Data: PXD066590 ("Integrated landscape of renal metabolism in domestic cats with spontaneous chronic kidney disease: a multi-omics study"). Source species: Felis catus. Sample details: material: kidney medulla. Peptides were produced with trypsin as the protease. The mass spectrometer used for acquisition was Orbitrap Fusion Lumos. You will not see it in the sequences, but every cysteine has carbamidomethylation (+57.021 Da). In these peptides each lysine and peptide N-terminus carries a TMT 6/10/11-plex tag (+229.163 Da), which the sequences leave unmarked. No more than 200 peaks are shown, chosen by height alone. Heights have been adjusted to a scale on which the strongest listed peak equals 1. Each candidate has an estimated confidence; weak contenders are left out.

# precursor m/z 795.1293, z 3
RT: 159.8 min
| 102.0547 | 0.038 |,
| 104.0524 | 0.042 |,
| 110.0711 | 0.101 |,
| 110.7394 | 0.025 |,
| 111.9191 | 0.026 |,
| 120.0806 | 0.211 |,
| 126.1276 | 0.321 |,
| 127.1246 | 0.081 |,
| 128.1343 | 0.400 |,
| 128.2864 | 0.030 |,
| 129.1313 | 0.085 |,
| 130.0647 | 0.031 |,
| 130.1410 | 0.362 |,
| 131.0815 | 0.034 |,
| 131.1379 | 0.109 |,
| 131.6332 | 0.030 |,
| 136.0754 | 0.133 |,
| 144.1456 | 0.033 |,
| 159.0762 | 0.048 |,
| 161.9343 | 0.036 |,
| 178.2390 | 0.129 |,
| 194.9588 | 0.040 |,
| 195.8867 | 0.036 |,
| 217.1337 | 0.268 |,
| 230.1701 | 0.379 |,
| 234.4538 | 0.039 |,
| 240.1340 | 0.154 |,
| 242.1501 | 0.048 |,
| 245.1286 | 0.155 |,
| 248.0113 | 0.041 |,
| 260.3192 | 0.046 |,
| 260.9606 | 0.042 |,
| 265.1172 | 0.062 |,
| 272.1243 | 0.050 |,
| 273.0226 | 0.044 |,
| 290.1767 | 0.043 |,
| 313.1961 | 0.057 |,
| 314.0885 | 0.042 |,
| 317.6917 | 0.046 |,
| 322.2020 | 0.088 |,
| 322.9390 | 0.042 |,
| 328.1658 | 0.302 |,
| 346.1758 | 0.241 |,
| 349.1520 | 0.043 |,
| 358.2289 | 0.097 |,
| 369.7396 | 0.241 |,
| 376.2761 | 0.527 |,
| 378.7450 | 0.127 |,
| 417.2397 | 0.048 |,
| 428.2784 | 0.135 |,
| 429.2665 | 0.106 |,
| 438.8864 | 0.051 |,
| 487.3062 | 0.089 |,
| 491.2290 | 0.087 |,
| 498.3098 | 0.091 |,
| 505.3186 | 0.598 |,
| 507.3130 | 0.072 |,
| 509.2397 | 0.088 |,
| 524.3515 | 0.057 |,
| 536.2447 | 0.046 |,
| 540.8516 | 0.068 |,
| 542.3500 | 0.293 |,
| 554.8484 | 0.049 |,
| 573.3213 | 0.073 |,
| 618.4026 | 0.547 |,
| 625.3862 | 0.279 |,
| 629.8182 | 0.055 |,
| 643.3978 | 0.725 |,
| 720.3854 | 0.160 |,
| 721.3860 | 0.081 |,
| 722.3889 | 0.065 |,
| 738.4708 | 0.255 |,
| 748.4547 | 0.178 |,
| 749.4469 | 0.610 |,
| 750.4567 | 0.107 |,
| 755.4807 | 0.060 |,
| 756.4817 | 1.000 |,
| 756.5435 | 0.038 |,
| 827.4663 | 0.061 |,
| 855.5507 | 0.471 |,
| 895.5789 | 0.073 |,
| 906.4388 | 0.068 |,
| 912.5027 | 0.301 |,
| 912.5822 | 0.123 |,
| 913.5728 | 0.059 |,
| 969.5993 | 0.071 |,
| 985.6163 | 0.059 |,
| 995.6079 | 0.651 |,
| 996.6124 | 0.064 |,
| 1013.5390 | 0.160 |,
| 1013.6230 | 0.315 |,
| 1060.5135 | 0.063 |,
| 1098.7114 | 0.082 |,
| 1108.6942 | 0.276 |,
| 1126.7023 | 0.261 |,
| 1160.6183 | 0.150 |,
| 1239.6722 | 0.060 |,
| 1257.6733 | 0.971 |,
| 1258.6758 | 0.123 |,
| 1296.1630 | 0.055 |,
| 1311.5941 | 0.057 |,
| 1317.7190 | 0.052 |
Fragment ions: y1 +K (376.2761), y2 +E (505.3186), y3 +L (618.4026), y4 +M (749.4469), y5 +Y (912.5027), y7 +FT (1160.6183), y8 +P (1257.6733), b1 +Q (358.2289), b2 +A (429.2665), b3 +L (542.3500), b4 +T (643.3978), b5 +I (756.4817), b6 +V (855.5507), b8 +GT (1013.6230), b9 +L (1126.7023), y2-H2O (487.3062), y8-H2O (1239.6722), b4-H2O (625.3862), b5-H2O (738.4708), b8-H2O (995.6079), b9-H2O (1108.6942), a9 (1098.7114), internal-GT-CO (131.0815), internal-GT (159.0762), internal-PF-CO (217.1337), internal-PF (245.1286), internal-TY (265.1172), internal-PFT-H2O (328.1658), internal-PFT (346.1758), internal-PFTY (509.2397), Imm-E (102.0547), Imm-M (104.0524), Imm-F (120.0806), Imm-Y (136.0754), whole tag (230.1701), tag reporter (126.1276), tag reporter (127.1246), tag reporter (128.1343), tag reporter (129.1313), tag reporter (130.1410), tag reporter (131.1379), y4 iso1 (750.4567), b8-H2O iso1 (996.6124), y8 iso1 (1258.6758)
Peptide matches:
- QALTIVGTLPFTYMLEK (confident)
Molecular formula: C106[13C]8H185N21[15N]2O29S | Mass error: +0.9 ppm | Intensity explained: 75% | Cleavages seen: 14 of 16 | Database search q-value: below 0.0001